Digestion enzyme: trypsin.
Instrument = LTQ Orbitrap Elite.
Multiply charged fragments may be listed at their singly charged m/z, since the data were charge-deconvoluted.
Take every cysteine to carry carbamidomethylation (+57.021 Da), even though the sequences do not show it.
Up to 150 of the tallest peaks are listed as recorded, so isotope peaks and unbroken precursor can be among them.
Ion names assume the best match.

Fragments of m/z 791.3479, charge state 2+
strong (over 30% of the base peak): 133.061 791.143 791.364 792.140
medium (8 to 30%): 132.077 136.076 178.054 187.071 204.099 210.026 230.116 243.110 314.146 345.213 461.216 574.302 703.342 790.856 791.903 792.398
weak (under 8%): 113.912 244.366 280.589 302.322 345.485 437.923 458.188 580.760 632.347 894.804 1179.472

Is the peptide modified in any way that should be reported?
None.

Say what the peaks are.
133.061 [y1] | 243.110 [b2] | 314.146 [b3] | 461.216 [b4] | 204.099 [y2] | 574.302 [b5] | 187.071 [y2-NH3] | 703.342 [b6]

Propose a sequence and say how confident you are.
{"NQAFIEMNTEEAAN": "99%"}

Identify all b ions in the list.
b2, b3, b4, b5 and b6.

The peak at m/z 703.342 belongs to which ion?
Ion: b6. m/z: 703.342. Corresponds to the first 6 residues (NQAFIE), charge 1+.